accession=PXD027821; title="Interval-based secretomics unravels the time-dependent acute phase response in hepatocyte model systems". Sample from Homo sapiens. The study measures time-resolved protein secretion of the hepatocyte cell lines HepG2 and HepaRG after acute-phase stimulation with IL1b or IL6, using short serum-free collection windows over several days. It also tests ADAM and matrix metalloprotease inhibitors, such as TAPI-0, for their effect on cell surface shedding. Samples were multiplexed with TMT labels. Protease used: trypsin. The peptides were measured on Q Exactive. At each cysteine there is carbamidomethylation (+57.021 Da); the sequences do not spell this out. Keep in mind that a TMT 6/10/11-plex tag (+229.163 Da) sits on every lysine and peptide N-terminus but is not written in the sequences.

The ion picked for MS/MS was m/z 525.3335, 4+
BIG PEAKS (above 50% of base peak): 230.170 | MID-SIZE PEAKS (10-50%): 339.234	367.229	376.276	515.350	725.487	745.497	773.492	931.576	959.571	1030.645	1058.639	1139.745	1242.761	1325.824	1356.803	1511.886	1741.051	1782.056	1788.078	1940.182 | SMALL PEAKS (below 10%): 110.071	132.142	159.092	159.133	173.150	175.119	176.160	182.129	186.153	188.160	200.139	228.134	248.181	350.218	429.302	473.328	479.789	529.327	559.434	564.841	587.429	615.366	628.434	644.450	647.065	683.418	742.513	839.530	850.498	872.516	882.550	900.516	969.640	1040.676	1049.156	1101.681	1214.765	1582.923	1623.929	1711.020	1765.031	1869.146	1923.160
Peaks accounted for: 376.276 y1 +K, 742.513 y4 +PLR, 969.640 y6 +LN, 1040.676 y7 +A, 1139.745 y8 +V, 1325.824 y9 +W, 1511.886 y11 +GE, 587.429 b1 +K, 644.450 b2 +G, 773.492 b3 +E, 959.571 b4 +W, 1058.639 b5 +V, 1242.761 b7 +AL, 1356.803 b8 +N, 515.350 y2-NH3, 628.434 y3-NH3, 725.487 y4-NH3, 839.530 y5-NH3, 559.434 a1, 745.497 a3, 931.576 a4, 1030.645 a5, 1214.765 a7, 200.139 int LN-CO, 228.134 int LN, 159.092 immonium W, 230.170 intact tag
Best hit: KGEWVALNPLRK
Estimated confidence: secure
PTMs: only the fixed ones
Monoisotopic mass: 2097.3031 Da
Intensity explained: 61%
Bond coverage: 9 of 11
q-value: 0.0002
Residues the ladder does not order: P9-R11